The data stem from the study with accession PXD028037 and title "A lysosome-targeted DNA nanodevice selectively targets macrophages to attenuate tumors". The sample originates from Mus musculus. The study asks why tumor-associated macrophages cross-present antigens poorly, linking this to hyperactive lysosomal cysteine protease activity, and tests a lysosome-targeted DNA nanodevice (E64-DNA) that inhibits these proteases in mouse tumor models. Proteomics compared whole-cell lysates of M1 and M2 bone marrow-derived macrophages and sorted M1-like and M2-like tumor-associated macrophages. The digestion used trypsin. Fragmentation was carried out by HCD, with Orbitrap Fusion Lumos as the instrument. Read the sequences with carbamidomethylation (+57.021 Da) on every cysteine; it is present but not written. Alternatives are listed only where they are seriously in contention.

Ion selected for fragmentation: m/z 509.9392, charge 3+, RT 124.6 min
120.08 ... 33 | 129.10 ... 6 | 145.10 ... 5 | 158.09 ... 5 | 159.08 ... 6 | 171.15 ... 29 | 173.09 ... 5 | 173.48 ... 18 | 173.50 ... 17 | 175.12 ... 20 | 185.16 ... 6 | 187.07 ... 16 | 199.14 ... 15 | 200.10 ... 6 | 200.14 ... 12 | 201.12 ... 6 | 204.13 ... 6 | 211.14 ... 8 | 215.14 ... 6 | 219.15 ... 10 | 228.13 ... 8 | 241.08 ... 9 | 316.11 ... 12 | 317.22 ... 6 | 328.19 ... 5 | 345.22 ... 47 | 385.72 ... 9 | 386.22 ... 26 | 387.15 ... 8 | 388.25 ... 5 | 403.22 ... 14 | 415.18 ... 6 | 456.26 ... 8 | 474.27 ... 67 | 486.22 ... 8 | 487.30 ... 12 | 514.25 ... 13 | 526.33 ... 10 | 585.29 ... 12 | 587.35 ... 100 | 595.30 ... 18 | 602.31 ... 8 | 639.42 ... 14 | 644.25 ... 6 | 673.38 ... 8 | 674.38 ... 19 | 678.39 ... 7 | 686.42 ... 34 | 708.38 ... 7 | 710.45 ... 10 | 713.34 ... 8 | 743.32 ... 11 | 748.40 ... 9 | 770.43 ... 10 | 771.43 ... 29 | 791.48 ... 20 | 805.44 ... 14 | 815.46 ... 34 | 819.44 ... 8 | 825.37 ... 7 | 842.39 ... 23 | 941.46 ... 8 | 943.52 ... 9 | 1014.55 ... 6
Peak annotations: 175.12 -> y1 +R, 345.22 -> y3 +GL, 474.27 -> y4 +E, 587.35 -> y5 +L, 686.42 -> y6 +V, 815.46 -> y7 +E, 943.52 -> y8 +Q, 1014.55 -> y9 +A, 199.14 -> b2 +VV, 514.25 -> b5 +GEE, 585.29 -> b6 +A, 713.34 -> b7 +Q, 842.39 -> b8 +E, 941.46 -> b9 +V, 158.09 -> y1-NH3, 328.19 -> y3-NH3, 456.26 -> y4-H2O, 825.37 -> b8-NH3, 171.15 -> a2, 159.08 -> int GE-CO, 187.07 -> int GE, 200.10 -> int AQ, 316.11 -> int GEE, 387.15 -> int GEEA, 415.18 -> int VGEE
Proposed peptides:
- VVGEEAQEVLEGLR - almost certain
PTMs: none
Formula: C65H110N18O24
Calculated mass: 1526.7940 Da
Intensity explained: 53%
Backbone bonds with an ion: 9 of 13
Taxon: Mus musculus
Residues whose order the peaks leave open: G3-E5, G12-L13
Likely also present: KGGLIGLAACSIALGK [z=3] - 204.13 -> y2, 317.22 -> y3, 388.25 -> y4, 526.33 -> b6, 639.42 -> b7, 710.45 -> b8, 748.40 -> y7, 819.44 -> y8